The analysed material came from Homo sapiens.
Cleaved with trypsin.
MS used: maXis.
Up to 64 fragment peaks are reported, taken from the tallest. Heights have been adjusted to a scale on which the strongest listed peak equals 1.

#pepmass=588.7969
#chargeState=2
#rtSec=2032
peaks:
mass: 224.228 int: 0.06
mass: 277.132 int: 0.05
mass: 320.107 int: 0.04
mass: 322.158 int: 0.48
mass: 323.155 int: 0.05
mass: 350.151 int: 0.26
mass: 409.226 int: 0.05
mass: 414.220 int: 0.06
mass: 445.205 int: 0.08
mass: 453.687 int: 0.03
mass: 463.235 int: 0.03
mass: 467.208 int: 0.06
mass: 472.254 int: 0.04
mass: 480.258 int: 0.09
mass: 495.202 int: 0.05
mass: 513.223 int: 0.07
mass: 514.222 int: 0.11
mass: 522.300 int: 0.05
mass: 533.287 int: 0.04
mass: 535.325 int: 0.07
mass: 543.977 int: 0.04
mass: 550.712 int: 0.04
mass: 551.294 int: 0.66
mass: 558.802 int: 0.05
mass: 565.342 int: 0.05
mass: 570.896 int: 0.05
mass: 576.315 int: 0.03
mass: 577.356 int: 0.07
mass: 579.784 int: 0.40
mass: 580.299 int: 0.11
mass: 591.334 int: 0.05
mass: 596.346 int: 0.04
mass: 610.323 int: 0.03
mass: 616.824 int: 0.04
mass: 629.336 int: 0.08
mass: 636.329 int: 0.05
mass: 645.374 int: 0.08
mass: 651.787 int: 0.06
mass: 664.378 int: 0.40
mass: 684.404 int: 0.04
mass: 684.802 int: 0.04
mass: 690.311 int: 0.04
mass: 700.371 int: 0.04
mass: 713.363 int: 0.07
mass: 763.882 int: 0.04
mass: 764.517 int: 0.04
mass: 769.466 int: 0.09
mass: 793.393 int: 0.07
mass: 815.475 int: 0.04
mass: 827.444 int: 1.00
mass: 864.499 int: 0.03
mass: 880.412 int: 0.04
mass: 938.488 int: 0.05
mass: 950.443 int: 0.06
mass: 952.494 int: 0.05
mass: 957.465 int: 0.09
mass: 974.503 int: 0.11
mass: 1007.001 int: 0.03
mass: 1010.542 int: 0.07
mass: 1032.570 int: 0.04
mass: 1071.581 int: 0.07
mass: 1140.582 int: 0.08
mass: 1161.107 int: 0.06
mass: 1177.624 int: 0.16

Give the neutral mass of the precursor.
1175.579 Da. Working: subtract the proton mass 1.00728 from the m/z, then multiply by 2.

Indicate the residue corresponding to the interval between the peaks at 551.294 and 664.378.
The distance between the peaks is 113.084, which fits the residue mass of leucine or isoleucine (L/I), 113.084.

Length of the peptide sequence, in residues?
9 amino acid residues.

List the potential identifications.
W(+15.99)FYIASAFR
Certainty: 90%
Competing matches: none

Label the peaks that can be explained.
480.258 -> y4, 551.294 -> y5, 664.378 -> y6, 827.444 -> y7, 414.220 -> y7++, 974.503 -> y8, 350.151 -> b2, 463.235 -> y4-NH3, 533.287 -> y5-H2O, 495.202 -> b3-H2O, 322.158 -> a2

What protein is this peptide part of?
Alpha-1-acid glycoprotein 2 (ORM2, P19652), residues 43 to 51 (not unique: other genes encoding it, 1).

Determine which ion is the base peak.
m/z 827.444 is identified as y7, representing the last 7 residues (YIASAFR), charge 1+.

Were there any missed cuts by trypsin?
No site was missed.

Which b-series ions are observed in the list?
b2.